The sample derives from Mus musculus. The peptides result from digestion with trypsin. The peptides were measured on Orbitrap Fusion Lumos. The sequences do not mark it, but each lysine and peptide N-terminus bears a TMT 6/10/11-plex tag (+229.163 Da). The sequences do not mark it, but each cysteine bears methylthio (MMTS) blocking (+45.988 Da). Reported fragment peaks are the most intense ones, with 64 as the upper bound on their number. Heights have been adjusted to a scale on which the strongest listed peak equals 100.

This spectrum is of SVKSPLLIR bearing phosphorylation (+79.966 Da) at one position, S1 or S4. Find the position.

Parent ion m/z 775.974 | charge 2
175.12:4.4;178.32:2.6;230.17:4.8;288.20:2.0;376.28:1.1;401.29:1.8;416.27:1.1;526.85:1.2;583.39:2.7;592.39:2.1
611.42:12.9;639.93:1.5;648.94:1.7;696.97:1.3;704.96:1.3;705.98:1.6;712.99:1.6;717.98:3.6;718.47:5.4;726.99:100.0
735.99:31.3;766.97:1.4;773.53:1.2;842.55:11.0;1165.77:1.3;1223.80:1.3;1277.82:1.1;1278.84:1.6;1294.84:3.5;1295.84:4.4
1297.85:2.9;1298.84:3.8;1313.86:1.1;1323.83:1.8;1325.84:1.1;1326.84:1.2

The site of modification is S4; the peptide is SVKS(+79.97)PLLIR. Ion evidence (b2 at 416.27 and b3 at 773.53) fits S4, not S1.

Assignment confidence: confident, 99%
Matched peaks:
y1	175.12
intact tag	230.17
y2	288.20
y3	401.29
b2	416.27
b6-98^2	526.85
b7-98^2	583.39
y5	611.42
b8-98^2	639.93
precursor-98^2	726.99
precursor-18^2	766.97
b3	773.53
b4-98	842.55
b7-98	1165.77
b8-98	1278.84